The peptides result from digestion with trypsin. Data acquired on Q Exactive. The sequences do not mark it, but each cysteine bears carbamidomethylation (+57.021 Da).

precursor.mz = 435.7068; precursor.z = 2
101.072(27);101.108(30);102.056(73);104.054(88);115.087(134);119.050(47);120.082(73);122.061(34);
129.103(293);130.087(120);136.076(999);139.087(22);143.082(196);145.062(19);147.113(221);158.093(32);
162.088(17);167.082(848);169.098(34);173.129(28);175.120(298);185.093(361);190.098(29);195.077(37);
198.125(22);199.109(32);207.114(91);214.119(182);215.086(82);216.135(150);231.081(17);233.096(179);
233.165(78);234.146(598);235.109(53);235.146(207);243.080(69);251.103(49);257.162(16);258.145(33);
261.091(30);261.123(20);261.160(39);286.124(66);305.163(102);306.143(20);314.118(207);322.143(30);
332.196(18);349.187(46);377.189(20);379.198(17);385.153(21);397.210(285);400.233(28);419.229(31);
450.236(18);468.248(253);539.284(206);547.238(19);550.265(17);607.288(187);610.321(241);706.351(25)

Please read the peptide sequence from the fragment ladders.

The precursor appears at m/z 435.7068 with charge 2+; its neutral mass is 869.399 Da.

y series read C-terminus first; origin at water plus a proton (19.018):
y1 147.113: +128.095 = K
y2 234.146: +87.033 = S
y3 397.210: +163.064 = Y
y4 468.248: +71.038 = A
y5 539.284: +71.036 = A
y6 610.321: +71.037 = A
Step from the last y ion to MH+: 260.09 = a gap consistent with E + M

The steps fix (260.09 Da)AAAYSK, where a mass stands for residues that they leave open.

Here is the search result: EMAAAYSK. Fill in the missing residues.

EM accounts for the 260.09 gap (calc. 260.083).
The peptide's calculated mass is 869.395 Da.

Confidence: confident
What each peak is: {"Imm-K": 101.108, "a1": 102.056, "Imm-M": 104.054, "internal AA-CO": 115.087, "y1-H2O": 129.103, "y1-NH3": 130.087, "Imm-Y": 136.076, "internal AA": 143.082, "y1": 147.113, "internal AY-CO": 207.114, "internal AAA": 214.119, "y2-H2O": 216.135, "a2": 233.096, "y2": 234.146, "internal AY": 235.109, "b2-H2O": 243.080, "internal YS": 251.103, "b2": 261.091, "b3-H2O": 314.118, "internal AYS": 322.143, "y3-H2O": 379.198, "b4-H2O": 385.153, "y3": 397.210, "y4-H2O": 450.236, "y4": 468.248, "y5": 539.284, "y6": 610.321}
Apparently also in the isolation window: YVGMSGQK [z=2] - y3 332.196, y4 419.229, y5 550.265, y6 607.288